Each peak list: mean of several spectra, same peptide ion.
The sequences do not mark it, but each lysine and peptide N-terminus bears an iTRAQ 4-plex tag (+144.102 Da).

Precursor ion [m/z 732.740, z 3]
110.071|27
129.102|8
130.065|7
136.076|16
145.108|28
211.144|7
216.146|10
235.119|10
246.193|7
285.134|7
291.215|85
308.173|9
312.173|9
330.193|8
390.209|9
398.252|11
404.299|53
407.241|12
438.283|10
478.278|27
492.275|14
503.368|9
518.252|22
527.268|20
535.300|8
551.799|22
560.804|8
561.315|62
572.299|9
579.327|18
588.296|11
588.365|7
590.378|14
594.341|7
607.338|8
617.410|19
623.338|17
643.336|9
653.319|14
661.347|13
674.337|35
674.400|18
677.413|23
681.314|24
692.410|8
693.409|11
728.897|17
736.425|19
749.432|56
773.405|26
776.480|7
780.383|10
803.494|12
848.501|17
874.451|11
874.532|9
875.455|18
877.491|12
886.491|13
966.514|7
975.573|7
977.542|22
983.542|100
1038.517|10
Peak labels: y3 390.209, y4 527.268, y5 674.337, y6 773.405, y7 886.491, y8 983.542, y8++ 492.275, y9++ 560.804, b1 308.173, b2 407.241, b3 478.278, b4 579.327, b5 692.410, b6 749.432, b7 848.501, b8 977.542, b10++ 607.338, y8-NH3 966.514, y9-H2O++ 551.799, b4-H2O 561.315, b5-H2O 674.400, int(PL) 211.144, int(HP) 235.119, int(FH) 285.134, int(PLVFH) 594.341, imm H 110.071, imm Y 136.076, cleaved tag 145.108
Peptide candidates:
  YVATLGVEVHPLVFHTNR (99%)
PTMs: only the fixed ones | Theoretical neutral mass: 2195.1973 Da

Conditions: Sample: Plasmodium falciparum. The spectra were recorded with HCD fragmentation.